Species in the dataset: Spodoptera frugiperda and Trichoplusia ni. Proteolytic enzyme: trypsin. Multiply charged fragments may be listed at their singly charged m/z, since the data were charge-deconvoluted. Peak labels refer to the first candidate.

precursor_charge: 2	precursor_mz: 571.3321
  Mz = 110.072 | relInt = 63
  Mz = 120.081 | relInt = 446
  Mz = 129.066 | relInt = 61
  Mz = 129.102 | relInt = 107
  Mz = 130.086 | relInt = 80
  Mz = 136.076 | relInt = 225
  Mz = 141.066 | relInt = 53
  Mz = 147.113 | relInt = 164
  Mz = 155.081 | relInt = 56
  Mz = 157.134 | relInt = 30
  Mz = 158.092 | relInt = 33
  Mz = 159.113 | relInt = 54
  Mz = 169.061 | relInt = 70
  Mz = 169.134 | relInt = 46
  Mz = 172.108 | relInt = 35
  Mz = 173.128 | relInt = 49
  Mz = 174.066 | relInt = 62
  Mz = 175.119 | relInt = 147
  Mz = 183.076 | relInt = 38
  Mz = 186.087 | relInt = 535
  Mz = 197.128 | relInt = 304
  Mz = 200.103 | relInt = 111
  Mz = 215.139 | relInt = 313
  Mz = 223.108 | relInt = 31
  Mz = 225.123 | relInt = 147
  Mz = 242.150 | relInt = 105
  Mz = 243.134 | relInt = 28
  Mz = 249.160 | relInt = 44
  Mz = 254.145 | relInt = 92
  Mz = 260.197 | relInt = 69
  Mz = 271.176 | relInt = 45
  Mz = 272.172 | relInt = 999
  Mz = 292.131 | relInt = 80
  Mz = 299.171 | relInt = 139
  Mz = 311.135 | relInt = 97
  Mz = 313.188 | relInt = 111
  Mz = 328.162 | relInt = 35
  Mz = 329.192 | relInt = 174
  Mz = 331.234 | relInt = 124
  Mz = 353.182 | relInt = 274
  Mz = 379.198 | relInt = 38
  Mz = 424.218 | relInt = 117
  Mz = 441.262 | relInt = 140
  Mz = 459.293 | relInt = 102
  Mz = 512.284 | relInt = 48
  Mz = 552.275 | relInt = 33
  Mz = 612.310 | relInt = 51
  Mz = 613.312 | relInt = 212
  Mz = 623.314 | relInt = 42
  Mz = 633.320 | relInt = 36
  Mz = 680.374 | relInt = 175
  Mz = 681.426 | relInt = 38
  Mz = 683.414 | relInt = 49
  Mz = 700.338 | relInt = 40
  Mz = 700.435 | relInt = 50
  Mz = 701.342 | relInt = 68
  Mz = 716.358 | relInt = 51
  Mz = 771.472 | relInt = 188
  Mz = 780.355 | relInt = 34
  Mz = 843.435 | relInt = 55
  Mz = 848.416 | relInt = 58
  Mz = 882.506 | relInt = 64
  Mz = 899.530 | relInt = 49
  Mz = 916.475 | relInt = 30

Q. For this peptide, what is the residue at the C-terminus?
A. Lysine (K)

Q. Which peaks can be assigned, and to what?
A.
  147.113 y1 +K
  260.197 y2 +L
  331.234 y3 +A
  459.293 y4 +Q
  700.435 y6 +QI
  771.472 y7 +A
  899.530 y8 +Q
  243.134 b2 +EL
  129.102 y1-H2O
  130.086 y1-NH3
  683.414 y6-NH3
  882.506 y8-NH3
  225.123 b2-H2O
  353.182 b3-H2O
  424.218 b4-H2O
  552.275 b5-H2O
  215.139 a2
  313.188 internal LQA
  328.162 internal QAQ

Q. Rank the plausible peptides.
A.
1) ELQAQIQALK, high, 85%
2) ELQAQLQALK, very low, 10%
I/L variants: identical fragment masses.

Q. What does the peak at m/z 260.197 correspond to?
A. The signal at m/z 260.197 corresponds to y2, namely the last 2 residues (LK), charge 1+.

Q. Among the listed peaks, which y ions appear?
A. y1, y2, y3, y4, y6, y7 and y8.

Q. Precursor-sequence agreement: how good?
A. The mass error is -0.5 ppm, as the calculated m/z is 571.3324.

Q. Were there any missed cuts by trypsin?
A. No missed cleavages.